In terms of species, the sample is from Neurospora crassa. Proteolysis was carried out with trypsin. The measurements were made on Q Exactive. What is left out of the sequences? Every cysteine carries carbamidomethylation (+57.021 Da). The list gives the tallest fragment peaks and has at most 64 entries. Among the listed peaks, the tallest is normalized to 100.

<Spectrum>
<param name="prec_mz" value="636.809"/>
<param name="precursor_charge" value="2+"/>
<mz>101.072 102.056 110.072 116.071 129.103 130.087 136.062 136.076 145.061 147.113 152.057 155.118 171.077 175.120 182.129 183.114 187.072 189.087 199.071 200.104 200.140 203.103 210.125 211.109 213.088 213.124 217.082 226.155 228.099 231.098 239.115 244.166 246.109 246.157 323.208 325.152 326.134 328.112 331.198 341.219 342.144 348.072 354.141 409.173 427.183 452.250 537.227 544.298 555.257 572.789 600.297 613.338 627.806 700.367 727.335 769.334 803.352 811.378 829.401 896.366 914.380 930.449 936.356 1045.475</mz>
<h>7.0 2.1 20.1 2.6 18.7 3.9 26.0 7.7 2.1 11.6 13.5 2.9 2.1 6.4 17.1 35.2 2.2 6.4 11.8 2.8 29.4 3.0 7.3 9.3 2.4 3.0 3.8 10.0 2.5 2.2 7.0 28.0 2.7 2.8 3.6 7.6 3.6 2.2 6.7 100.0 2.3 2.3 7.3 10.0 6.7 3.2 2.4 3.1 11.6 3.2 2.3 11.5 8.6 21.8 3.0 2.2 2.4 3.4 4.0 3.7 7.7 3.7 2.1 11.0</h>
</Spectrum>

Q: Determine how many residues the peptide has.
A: It has 12 residues.

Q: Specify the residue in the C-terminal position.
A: Lysine, symbol K.

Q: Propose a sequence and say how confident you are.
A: QVDTESGSQPPK
ID confidence: 0.99
Other possibilities: none found

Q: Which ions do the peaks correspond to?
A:
m/z 101.072: a1
m/z 102.056: E immonium
m/z 129.103: y1-H2O
m/z 130.087: y1-NH3
m/z 145.061: internal SG
m/z 147.113: y1
m/z 189.087: internal DT-CO
m/z 199.071: internal DT-H2O
m/z 200.140: a2
m/z 203.103: internal TE-CO
m/z 210.125: b2-H2O
m/z 211.109: b2-NH3
m/z 213.088: internal TE-H2O
m/z 217.082: internal DT
m/z 226.155: y2-H2O
m/z 231.098: internal TE
m/z 244.166: y2
m/z 323.208: y3-H2O
m/z 325.152: b3-H2O
m/z 326.134: b3-NH3
m/z 341.219: y3
m/z 427.183: b4-NH3
m/z 452.250: y4-NH3
m/z 572.789: y11 2+
m/z 613.338: y6
m/z 627.806: p-H2O 2+
m/z 700.367: y7
m/z 829.401: y8
m/z 914.380: b9-H2O
m/z 930.449: y9
m/z 1045.475: y10